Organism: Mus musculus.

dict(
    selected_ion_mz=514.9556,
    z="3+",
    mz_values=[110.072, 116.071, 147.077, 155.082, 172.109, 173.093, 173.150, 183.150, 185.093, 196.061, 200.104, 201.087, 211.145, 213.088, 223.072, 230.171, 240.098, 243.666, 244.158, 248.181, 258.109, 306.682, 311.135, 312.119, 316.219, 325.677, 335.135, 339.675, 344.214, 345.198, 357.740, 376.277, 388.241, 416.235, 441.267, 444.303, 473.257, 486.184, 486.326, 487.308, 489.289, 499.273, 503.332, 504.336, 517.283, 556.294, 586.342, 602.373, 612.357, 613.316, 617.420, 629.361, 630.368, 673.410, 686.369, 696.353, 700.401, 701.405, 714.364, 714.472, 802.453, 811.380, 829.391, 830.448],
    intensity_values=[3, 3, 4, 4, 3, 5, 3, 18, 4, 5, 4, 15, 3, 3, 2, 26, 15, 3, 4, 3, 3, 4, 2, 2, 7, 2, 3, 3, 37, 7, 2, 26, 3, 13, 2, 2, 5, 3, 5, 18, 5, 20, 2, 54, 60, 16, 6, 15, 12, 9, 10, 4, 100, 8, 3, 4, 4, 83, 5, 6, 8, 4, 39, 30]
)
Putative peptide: [+229.1629]-NPN[+0.9840]GTDPIQK[+229.1629] [secure, 98%]
PTMs: a TMT 6/10/11-plex tag on the N-terminus, deamidation on N3 and a TMT 6/10/11-plex tag on K10
Elemental formula: C61[13C]8H113N15[15N]2O22
Monoisotopic mass: 1541.8455 Da
Precursor error: -0.4 ppm
Intensity explained: 35%
Bonds covered: 9 of 9
From protein: Anoctamin-6 (Ano6, Q6P9J9)
Residues: 492-501
Taxon: Mus musculus
Neutral mass: 1541.845 Da
Order not shown by the fragments: none
Assignments: [(230.171, "tag ion"), (244.158, "y(2)-NH3++"), (316.219, "a(1)"), (344.214, "b(1)"), (357.740, "y(4)++"), (376.277, "y(1)"), (441.267, "b(2)"), (486.184, "PN[+0.9840]GTD internal"), (486.326, "y(2)-H2O"), (487.308, "y(2)-NH3"), (504.336, "y(2)"), (556.294, "b(3)"), (613.316, "b(4)"), (617.420, "y(3)"), (686.369, "a(5)"), (696.353, "b(5)-H2O"), (714.364, "b(5)"), (714.472, "y(4)"), (811.380, "b(6)-H2O"), (829.391, "b(6)")]